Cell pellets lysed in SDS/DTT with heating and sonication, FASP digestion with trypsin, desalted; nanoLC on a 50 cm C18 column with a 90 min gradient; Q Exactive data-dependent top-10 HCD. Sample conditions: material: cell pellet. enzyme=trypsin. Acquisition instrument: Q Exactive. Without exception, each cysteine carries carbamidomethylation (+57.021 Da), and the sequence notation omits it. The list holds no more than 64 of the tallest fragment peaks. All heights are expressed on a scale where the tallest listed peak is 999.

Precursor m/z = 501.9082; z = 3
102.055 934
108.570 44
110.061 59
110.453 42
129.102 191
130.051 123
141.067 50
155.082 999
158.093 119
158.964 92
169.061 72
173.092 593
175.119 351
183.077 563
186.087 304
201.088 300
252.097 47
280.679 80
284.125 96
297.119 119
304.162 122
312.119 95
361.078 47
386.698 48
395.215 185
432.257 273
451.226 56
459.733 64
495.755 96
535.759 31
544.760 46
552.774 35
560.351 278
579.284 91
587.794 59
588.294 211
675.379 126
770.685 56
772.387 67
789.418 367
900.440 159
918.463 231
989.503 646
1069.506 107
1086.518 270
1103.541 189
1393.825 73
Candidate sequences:
* EAEANAENDKKER: 99%
PTMs: none
Calculated monoisotopic mass: 1502.6961 Da
Error: +4.4 ppm
Backbone bonds with an ion: 11 of 12
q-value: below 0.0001
Source protein: Chaperone protein DnaK (dnaK, A0AA87TFF2)
Observed mass: 1502.703 Da
Fragment assignments:
102.055	a1
158.093	y1-NH3
173.092	a2
175.119	y1
183.077	b2-H2O
186.087	internal AN
201.088	b2
280.679	y4++
304.162	y2
312.119	b3-H2O
386.698	y6-NH3++
395.215	y6++
432.257	y3
451.226	y7-NH3++
459.733	y7++
560.351	y4
579.284	y10-NH3++
587.794	y10++
675.379	y5
772.387	y6-NH3
789.418	y6
918.463	y7
989.503	y8
1086.518	y9-NH3
1103.541	y9